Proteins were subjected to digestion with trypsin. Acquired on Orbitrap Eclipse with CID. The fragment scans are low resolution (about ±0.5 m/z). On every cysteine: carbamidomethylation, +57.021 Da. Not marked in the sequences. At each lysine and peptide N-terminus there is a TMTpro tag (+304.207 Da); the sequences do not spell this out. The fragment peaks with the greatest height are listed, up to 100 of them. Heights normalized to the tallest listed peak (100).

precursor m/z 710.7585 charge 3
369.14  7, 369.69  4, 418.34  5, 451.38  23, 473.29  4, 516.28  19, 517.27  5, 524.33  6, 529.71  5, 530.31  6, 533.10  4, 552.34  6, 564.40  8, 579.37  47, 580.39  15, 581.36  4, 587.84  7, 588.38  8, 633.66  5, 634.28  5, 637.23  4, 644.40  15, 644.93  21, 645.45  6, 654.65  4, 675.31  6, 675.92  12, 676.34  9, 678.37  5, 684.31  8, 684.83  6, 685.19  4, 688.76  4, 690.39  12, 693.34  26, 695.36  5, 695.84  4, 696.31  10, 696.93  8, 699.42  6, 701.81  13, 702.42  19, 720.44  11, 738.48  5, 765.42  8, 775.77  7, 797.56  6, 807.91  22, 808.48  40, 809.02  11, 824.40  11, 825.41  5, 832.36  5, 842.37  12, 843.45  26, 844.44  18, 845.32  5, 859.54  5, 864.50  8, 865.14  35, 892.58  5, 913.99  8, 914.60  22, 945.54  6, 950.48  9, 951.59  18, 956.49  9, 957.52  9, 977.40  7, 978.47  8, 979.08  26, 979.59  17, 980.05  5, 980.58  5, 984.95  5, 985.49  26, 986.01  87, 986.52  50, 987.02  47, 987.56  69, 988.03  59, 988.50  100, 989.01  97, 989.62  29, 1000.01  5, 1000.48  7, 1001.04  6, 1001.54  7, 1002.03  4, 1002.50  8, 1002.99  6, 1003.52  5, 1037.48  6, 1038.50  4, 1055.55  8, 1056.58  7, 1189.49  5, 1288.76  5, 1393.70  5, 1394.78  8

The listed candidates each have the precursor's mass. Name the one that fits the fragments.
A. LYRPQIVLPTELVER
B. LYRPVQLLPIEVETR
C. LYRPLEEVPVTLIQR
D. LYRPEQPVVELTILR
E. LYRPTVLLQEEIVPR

Answer: A (LYRPQIVLPTELVER). Count of matched b and y ions: 18 for A, 13 for B, 10 for C, 10 for D and 9 for E.

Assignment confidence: 0.99
Fragment annotation:
  516.28 y_4
  843.45 y_7 +PTE
  956.49 y_8 +L
  1055.55 y_9 +V
  1393.70 y_12 +PQI
  418.34 b_1 +L
  587.84 b_7^2
  644.40 b_8^2 +L
  693.34 b_9^2 +P
  808.48 b_11^2 +TE
  864.50 b_12^2 +L
  913.99 b_13^2 +V
  978.47 b_14^2 +E
  720.44 b_3-NH3
  945.54 b_5-NH3
  517.27 y_4+i
  844.44 y_7+i